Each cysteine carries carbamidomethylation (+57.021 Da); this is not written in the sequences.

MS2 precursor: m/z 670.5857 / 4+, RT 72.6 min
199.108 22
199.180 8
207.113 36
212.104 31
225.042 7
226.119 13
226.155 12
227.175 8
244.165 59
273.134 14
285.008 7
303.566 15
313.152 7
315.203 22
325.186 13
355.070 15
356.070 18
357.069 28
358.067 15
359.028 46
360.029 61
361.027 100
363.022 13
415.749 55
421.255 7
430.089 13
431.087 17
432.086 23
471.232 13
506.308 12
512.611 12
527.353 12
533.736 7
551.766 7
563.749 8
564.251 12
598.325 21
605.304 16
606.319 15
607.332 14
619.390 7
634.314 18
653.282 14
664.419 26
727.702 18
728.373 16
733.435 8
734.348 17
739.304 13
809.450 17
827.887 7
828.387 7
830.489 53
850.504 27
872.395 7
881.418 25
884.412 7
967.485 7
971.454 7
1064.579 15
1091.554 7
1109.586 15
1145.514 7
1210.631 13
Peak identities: 199.108 = b2, 226.119 = int PAG, 226.155 = y2-H2O, 244.165 = y2, 313.152 = b3, 315.203 = y3, 325.186 = int PAGV, 421.255 = int HIVA, 527.353 = y5, 564.251 = b9-H2O 2+, 664.419 = y6, 727.702 = y19 3+, 850.504 = y7, 1109.586 = y9, 1145.514 = b9, 1210.631 = y10
Shortlist:
1. TPNWPDRDYPAGVTCVWHIVAPK | 99%
Mass error: +2.7 ppm
Bond coverage: 11 of 22
Protein: Procollagen C-endopeptidase enhancer 2 (PCOLCE2, Q9UKZ9)
Species: Homo sapiens
Neutral mass: 2678.314 Da

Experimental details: The sample was sourced from Homo sapiens. Experimental condition: material: aortic valve leaflet; extract: 4 M guanidine hydrochloride extract (core matrisome), deglycosylated. Digestion of the proteins employed trypsin. Precursors were fragmented using HCD; instrument: Q Exactive HF.